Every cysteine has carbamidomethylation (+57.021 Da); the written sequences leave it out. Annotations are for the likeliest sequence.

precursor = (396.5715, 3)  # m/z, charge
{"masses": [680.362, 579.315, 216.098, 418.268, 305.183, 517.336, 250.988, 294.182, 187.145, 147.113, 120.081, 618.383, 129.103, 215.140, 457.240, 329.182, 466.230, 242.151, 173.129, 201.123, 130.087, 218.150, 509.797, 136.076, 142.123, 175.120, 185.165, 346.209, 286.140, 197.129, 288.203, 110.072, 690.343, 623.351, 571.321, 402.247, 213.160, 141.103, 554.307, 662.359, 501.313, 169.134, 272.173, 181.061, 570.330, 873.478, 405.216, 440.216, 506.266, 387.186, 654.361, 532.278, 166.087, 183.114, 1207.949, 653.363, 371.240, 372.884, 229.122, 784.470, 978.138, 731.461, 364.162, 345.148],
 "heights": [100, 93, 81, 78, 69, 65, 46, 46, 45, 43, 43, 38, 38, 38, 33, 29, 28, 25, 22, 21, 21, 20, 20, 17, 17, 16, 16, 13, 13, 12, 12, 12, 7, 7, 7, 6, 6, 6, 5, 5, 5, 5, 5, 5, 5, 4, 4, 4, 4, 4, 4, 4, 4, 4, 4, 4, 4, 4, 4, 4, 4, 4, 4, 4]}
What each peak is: 216.098: b2, 418.268: y4, 305.183: y3, 517.336: y5, 147.113: y1, 618.383: y6, 129.103: y1-H2O, 457.240: b4, 329.182: b3, 201.123: y2-NH3, 130.087: y1-NH3, 218.150: y2, 570.330: b5, 440.216: b4-NH3, 653.363: b6-H2O, 731.461: y7
Putative peptide: SQLQITVISAK
Reliability: 99%
Modifications: none
Chemical formula: C52H94N14O17
Theoretical neutral mass: 1186.6921 Da
Mass error: +0.4 ppm
Intensity explained: 42%
Protein's organism: Homo sapiens
Measured neutral mass: 1186.693 Da
Order not fixed by the main ion series: S1-Q2

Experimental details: Organism of origin: Homo sapiens. The digest was prepared with trypsin. The technique used to fragment the peptides was HCD.